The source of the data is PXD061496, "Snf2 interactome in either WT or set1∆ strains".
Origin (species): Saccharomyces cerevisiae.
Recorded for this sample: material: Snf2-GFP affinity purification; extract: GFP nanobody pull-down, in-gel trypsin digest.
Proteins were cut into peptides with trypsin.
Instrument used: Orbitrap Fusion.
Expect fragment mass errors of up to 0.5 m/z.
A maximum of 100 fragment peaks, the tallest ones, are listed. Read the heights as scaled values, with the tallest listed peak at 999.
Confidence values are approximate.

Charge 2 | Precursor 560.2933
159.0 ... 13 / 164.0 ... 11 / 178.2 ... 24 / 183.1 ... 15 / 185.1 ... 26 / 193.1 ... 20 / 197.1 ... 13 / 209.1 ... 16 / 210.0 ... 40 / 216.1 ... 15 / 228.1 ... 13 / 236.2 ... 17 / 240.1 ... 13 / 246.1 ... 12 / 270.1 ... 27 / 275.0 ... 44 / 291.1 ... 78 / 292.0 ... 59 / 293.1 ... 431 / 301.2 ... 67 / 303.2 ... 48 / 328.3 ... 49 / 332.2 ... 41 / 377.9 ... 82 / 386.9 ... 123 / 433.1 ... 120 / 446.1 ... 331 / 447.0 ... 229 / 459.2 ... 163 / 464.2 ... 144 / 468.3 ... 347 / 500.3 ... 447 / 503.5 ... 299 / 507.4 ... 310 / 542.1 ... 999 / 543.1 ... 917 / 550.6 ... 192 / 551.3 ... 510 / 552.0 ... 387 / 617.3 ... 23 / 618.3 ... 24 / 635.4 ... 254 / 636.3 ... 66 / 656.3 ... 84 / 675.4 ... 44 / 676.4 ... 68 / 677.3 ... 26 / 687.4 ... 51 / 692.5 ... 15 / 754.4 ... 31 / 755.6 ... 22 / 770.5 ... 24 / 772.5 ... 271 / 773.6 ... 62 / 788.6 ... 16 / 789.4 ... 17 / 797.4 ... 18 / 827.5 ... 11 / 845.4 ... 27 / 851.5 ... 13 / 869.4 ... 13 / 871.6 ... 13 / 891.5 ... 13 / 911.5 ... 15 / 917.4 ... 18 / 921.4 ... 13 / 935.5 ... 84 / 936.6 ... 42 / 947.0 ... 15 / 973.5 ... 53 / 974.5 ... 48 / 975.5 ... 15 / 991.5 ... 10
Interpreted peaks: y2+ at 275.0; y3+ at 332.2; y4+ at 433.1; y6+ at 635.4; y7+ at 772.5; y7++ at 386.9; y8+ at 935.5; y8++ at 468.3; b2+ at 185.1; b6+ at 687.4; b8+ at 845.4; b9+ at 973.5; y6-H2O+ at 617.3; y6-NH3+ at 618.3; y7-H2O+ at 754.4; y7-H2O++ at 377.9; y8-H2O++ at 459.2; b7-H2O+ at 770.5; precursor-H2O++ at 551.3; y6+ M+1 at 636.3; y7+ M+1 at 773.6; y8+ M+1 at 936.6
Candidate peptides:
#1 LAYHTTTGQK [near certain, 99%]
PTMs: none
Theoretical neutral mass: 1118.5720 Da
Share of listed intensity explained: 30%
Neutral mass: 1118.572 Da